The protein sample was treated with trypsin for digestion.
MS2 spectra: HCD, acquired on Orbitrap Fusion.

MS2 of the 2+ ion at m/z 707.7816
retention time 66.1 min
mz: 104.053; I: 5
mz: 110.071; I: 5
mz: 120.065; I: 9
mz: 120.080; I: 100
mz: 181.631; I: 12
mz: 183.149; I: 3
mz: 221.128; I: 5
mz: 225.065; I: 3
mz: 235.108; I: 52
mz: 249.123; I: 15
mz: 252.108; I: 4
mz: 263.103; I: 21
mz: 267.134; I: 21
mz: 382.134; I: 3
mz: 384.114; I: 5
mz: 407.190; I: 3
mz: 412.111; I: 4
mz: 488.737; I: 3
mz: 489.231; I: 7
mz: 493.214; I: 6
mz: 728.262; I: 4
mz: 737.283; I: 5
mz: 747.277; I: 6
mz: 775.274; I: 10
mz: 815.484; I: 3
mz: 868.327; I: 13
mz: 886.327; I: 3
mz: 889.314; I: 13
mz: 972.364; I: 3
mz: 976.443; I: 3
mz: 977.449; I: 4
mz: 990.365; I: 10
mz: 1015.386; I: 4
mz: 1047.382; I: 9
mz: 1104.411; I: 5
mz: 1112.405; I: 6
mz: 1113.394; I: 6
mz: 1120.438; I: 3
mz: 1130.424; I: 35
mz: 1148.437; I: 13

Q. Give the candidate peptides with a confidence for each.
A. DFMEDHNTGTFT (prob. 99%)

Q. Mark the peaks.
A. 104.053 = M immonium | 110.071 = H immonium | 120.065 = y1 | 120.080 = F immonium | 235.108 = a2 | 249.123 = y2-H2O | 252.108 = HN internal | 263.103 = b2 | 267.134 = y2 | 382.134 = EDH internal | 407.190 = y4-H2O | 747.277 = a6 | 775.274 = b6 | 889.314 = b7 | 972.364 = b8-H2O | 990.365 = b8 | 1047.382 = b9 | 1120.438 = a10 | 1130.424 = b10-H2O | 1148.437 = b10

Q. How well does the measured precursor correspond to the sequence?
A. The m/z should be 707.7826 in theory, so the error is -1.4 ppm.

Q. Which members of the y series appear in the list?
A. y1 and y2.

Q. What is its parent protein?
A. Nucleic acid-binding protein (MGN6.19, F4JXC2), residues 234 to 245; it is shared, with other genes numbering 3.

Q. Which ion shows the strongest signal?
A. It is F immonium at m/z 120.080: the immonium ion of phenylalanine.